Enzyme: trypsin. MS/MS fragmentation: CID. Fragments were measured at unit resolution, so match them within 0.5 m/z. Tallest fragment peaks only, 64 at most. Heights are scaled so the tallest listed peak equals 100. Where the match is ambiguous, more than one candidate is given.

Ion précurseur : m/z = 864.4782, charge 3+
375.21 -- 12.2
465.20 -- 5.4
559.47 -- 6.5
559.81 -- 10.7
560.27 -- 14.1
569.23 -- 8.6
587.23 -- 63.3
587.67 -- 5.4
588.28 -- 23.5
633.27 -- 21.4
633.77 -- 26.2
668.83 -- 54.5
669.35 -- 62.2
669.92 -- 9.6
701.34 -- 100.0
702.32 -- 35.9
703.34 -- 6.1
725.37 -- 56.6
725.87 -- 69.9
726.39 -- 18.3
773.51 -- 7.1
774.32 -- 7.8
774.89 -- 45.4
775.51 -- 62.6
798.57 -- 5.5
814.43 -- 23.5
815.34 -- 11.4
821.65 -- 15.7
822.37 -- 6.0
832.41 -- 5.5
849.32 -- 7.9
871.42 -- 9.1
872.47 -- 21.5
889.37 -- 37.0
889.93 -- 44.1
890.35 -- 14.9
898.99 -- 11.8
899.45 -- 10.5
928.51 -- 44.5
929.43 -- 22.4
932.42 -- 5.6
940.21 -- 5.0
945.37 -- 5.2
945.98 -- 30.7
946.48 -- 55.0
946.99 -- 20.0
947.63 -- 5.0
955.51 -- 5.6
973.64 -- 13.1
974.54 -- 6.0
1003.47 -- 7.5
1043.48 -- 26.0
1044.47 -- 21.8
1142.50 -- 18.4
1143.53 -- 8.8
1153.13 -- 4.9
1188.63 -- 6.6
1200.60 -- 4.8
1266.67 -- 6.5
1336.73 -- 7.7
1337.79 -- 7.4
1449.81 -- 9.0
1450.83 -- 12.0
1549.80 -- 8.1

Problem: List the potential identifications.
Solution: {"(+304.21)-LLLEVTYEAIVDGGINPDSLR": "near certain"}

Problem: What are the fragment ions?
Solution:
375.21,y3
587.23,y5
701.34,y6
814.43,y7
871.42,y8
928.51,y9
1043.48,y10
1142.50,y11
773.51,b4
872.47,b5
973.64,b6
1336.73,b9
668.83,b9++
1449.81,b10
725.87,b10++
774.89,b11++
832.41,b12++
889.93,b14++
946.48,b15++
569.23,y5-H2O
955.51,b6-H2O
702.32,y6 13C
815.34,y7 13C
929.43,y9 13C
1044.47,y10 13C
1143.53,y11 13C
1337.79,b9 13C

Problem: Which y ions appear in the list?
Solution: y3, y5, y6, y7, y8, y9, y10 and y11.

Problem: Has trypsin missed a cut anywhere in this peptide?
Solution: Zero.